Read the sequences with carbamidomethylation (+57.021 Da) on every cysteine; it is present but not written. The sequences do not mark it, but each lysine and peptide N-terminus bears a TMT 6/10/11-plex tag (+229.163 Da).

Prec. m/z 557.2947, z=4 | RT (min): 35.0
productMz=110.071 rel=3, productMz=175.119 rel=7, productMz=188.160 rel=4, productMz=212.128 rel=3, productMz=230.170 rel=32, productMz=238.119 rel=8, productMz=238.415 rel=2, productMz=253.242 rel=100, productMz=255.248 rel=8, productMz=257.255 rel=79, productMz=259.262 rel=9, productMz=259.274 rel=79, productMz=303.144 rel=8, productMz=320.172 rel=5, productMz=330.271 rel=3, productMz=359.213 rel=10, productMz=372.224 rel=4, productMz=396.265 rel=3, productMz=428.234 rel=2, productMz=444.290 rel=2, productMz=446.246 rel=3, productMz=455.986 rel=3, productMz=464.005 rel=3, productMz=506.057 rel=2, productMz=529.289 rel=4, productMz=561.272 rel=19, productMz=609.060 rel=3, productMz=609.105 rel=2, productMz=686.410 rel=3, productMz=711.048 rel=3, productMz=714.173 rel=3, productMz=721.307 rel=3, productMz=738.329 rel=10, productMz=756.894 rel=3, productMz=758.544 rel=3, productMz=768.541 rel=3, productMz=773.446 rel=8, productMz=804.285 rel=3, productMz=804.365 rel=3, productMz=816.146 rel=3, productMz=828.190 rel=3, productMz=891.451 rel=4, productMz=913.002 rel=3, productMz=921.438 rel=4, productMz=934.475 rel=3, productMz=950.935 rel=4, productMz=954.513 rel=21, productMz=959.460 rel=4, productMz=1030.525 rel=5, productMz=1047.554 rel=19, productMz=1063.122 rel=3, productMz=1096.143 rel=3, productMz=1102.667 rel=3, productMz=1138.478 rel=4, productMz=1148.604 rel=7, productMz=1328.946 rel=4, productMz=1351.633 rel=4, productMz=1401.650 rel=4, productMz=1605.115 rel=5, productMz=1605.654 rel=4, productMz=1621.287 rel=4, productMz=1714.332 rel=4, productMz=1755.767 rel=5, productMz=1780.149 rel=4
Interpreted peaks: y1 (175.119), cleaved tag (230.170), b1 (359.213), b2-H2O (428.234), b2 (446.246), b3 (561.272), y4-NH3 (686.410), b4 (721.307), y5-NH3 (773.446), y12++ (934.475), y7-NH3 (1030.525), y7 (1047.554), y8 (1148.604)
Assignment: ESDCKTPCSGNKR [fairly high]
Formula: C82[13C]12H159N24[15N]3O30S2
Calculated monoisotopic mass: 2225.1501 Da
Precursor error: -0.2 ppm
Intensity explained: 20%
Bonds covered: 7 of 12
Precursor neutral mass: 2225.150 Da
Residues whose order the peaks leave open: P7-K12

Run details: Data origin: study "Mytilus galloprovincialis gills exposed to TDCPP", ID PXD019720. Species: Mytilus galloprovincialis. Sample details: run type: fraction series; material: gills; mixed conditions: control, solvent control (acetone) and TDCPP 10 µg/L at 7 and 28 days; extract: high pH reversed-phase peptide fraction; fraction: fraction 5. Proteolytic enzyme: trypsin. Instrument for these spectra: LTQ Orbitrap Elite.